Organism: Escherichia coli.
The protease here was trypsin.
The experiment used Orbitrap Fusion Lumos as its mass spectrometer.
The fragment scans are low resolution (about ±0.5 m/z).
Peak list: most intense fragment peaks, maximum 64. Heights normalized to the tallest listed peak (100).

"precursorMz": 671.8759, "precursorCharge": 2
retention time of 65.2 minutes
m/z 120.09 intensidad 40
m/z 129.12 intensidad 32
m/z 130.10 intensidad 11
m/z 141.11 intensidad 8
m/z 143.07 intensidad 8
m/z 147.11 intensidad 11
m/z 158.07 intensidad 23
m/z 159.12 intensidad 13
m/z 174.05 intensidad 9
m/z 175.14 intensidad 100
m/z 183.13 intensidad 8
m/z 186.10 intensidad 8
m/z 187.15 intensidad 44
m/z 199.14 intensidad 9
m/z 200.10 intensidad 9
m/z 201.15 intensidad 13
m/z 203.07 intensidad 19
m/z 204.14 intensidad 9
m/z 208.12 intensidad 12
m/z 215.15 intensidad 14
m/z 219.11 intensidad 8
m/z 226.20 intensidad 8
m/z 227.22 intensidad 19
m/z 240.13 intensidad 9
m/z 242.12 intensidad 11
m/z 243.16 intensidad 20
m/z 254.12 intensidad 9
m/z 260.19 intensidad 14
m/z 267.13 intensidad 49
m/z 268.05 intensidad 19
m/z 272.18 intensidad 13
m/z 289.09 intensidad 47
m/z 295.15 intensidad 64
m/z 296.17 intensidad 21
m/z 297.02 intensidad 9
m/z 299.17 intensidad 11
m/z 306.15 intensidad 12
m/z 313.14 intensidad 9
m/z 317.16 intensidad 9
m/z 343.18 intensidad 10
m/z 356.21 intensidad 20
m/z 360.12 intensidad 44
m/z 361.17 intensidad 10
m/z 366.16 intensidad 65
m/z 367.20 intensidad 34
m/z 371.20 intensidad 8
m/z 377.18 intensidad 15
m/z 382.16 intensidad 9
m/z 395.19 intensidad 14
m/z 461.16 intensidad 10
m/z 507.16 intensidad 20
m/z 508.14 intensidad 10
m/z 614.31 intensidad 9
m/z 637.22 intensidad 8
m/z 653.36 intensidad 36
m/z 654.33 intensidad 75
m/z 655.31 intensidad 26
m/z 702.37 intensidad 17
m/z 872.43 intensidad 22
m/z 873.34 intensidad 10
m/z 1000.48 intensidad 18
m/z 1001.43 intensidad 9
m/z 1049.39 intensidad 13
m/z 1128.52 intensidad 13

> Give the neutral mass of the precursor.
Take the m/z, subtract 1.00728, multiply what remains by 2, and you get 1341.737 Da.

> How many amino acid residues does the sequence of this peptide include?
Length: 12 residues.

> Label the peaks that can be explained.
158.07 is y1-NH3, 175.14 is y1, 187.15 is a2, 215.15 is b2, 343.18 is b3, 461.16 is y4, 702.37 is y6, 872.43 is y8, 873.34 is y8+i, 1000.48 is y9, 1001.43 is y9+i, 1128.52 is y10

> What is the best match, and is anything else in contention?
TLQQGIQLAQSR
Conf.: firm, 99%

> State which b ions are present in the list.
b2 and b3.